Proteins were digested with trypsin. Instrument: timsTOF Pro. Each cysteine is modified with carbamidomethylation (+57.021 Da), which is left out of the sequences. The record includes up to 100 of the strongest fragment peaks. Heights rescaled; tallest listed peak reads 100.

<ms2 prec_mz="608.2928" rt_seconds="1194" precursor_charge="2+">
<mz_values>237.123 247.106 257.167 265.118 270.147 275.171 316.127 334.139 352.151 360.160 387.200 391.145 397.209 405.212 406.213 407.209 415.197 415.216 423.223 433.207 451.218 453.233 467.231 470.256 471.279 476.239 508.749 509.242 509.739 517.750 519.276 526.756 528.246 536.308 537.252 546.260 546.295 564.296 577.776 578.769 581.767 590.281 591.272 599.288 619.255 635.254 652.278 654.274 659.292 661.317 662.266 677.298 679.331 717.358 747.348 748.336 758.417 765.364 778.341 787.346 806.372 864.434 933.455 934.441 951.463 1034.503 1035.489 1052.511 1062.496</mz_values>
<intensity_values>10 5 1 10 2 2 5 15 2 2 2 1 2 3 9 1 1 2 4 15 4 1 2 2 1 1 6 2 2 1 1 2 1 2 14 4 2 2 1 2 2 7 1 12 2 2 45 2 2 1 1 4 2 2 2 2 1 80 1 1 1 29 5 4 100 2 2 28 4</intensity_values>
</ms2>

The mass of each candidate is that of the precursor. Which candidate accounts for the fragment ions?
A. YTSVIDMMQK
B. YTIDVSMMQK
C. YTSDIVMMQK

Select A (YTSVIDMMQK). Matches (b and y ions) = 15 for A, 9 for B and 11 for C.

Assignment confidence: 0.99
Interpreted peaks:
  275.171 y2
  406.213 y3
  537.252 y4
  652.278 y5
  765.364 y6
  864.434 y7
  951.463 y8
  476.239 y8++
  1052.511 y9
  526.756 y9++
  265.118 b2
  352.151 b3
  451.218 b4
  564.296 b5
  679.331 b6
  635.254 y5-NH3
  747.348 y6-H2O
  748.336 y6-NH3
  933.455 y8-H2O
  934.441 y8-NH3
  467.231 y8-H2O++
  1034.503 y9-H2O
  1035.489 y9-NH3
  517.750 y9-H2O++
  247.106 b2-H2O
  334.139 b3-H2O
  433.207 b4-H2O
  546.295 b5-H2O
  661.317 b6-H2O
  237.123 a2
  423.223 a4
  536.308 a5
  599.288 precursor-H2O++
  360.160 int(IDM)
  391.145 int(MMQ)
  415.216 int(SVID)